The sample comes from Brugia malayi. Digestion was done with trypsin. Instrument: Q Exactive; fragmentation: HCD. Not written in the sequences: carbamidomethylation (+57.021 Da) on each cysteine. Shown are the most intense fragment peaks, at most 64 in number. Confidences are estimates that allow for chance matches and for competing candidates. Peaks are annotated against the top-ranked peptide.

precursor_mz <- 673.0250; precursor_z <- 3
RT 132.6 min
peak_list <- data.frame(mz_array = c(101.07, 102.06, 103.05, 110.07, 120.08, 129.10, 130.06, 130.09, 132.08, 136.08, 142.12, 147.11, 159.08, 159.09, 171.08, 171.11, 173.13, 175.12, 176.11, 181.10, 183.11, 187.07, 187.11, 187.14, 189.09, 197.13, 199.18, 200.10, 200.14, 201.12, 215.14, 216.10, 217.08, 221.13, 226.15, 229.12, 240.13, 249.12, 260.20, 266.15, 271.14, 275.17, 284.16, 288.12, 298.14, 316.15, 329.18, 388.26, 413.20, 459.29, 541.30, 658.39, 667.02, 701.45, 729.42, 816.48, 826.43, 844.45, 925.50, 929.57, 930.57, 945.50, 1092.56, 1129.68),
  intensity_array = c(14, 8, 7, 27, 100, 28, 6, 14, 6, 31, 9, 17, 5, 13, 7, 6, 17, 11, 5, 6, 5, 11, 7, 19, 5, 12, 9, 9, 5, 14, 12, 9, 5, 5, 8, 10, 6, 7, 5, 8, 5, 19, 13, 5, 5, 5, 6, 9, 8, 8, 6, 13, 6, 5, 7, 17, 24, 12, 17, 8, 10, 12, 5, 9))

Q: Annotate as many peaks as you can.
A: {"y(1)": 147.11, "y(3)": 275.17, "y(4)": 388.26, "y(5)": 459.29, "y(7)": 658.39, "y(8)": 729.42, "y(9)": 844.45, "y(10)": 945.50, "y(11)": 1092.56, "b(2)": 226.15, "b(5)": 541.30, "b(8)": 826.43, "b(9)": 925.50, "y(1)-18": 129.10, "y(1)-17": 130.09, "y(2)-18": 200.14, "y(2)-17": 201.12, "prec-18^3": 667.02, "internal AAQ": 271.14, "internal TDA": 288.12, "internal TVD-18": 298.14, "internal TVD": 316.15, "internal PTVD": 413.20, "immonium Q": 101.07, "immonium E": 102.06, "immonium F": 120.08}

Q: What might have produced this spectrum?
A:
- KPTVDVGEVFTDAAQALGAK (confidence 0.99)

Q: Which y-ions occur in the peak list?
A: y1, y3, y4, y5, y7, y8, y9, y10 and y11.

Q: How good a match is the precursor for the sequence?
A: The m/z calculates to 673.0249, so the error is +0.2 ppm.

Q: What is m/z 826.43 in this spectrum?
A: The m/z 826.43 peak is b(8), meaning the first 8 residues (KPTVDVGE), charge 1+.